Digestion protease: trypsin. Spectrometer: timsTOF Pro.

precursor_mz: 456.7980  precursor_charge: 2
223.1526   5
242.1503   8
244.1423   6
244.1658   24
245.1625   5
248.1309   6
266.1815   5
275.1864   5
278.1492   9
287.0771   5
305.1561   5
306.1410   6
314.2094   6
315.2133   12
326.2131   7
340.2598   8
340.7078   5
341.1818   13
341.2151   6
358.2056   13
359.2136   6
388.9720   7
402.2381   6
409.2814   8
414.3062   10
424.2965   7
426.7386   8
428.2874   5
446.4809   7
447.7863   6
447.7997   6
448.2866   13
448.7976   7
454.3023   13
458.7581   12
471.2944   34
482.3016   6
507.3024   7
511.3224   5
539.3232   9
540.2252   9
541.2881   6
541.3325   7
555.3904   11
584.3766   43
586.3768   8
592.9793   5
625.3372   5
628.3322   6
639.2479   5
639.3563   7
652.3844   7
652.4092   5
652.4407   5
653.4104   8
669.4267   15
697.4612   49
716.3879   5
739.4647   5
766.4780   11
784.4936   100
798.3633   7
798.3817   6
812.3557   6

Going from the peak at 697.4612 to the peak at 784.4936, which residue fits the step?
Between the peaks lies a gap of 87.0324, matching serine (S), for which the residue mass is 87.0320.

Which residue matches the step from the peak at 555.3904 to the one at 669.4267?
Between the peaks lies a gap of 114.0363, matching asparagine (N), for which the residue mass is 114.0429.

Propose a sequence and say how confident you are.
#1 KSLILNPK [very high]

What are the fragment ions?
y2 at 244.1658 | internal SLI at 314.2094 | b6-H2O²⁺ at 326.2131 | internal LIL at 340.2598 | y3-NH3 at 341.1818 | y3 at 358.2056 | b4-H2O at 424.2965 | prec-H2O²⁺ at 447.7863 | prec-NH3²⁺ at 448.2866 | internal LILN at 454.3023 | y4 at 471.2944 | b5 at 555.3904 | y5 at 584.3766 | b6-NH3 at 652.4092 | b6 at 669.4267 | y6 at 697.4612 | b7 at 766.4780 | y7 at 784.4936

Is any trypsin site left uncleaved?
Missed after K1; count 1.

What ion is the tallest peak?
Ion y7 is the peak at m/z 784.4936: the last 7 residues (SLILNPK), charge 1+.

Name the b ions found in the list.
b5, b6 and b7.

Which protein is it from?
60S ribosomal protein L3 (EDS130_LOCUS23301, A0A814HP97, Adineta ricciae), residues 349 to 356; the same sequence is also encoded elsewhere (other genes: 8).